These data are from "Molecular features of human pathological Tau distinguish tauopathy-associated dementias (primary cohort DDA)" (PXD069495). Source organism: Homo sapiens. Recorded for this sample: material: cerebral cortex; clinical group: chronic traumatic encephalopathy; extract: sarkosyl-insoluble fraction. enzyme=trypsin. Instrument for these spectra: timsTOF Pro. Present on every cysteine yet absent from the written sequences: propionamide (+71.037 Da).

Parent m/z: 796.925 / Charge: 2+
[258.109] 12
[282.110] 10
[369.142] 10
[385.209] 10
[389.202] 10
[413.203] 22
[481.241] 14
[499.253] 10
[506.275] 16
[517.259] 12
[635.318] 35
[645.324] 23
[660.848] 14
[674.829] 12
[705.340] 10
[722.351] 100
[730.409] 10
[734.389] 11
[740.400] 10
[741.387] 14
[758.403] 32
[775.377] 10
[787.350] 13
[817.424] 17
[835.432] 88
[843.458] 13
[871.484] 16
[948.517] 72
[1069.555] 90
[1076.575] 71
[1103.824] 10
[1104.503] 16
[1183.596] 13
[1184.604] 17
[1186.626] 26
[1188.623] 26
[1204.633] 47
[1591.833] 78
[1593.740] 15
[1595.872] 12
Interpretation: SSTLQQLISETMVR, 0.99
Modifications: none
Chemical formula: C66H117N19O24S
Intensity explained: 67%
Bonds covered: 7 of 13
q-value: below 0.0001
Source protein: Ryanodine receptor 2 (RYR2, Q92736)
Residues: 2055-2068
Protein's organism: Homo sapiens
Neutral mass: 1591.835 Da
Order not shown by the fragments: S1-L4, T11-R14
Labelled peaks: 258.11 [b3-H2O] | 389.20 [b4] | 499.25 [b5-H2O] | 506.28 [y4] | 517.26 [b5] | 635.32 [y5] | 645.32 [b6] | 722.35 [y6] | 730.41 [a7] | 740.40 [b7-H2O] | 758.40 [b7] | 817.42 [y7-H2O] | 835.43 [y7] | 871.48 [b8] | 948.52 [y8] | 1069.56 [b10-H2O] | 1076.58 [y9] | 1186.63 [y10-H2O] | 1204.63 [y10]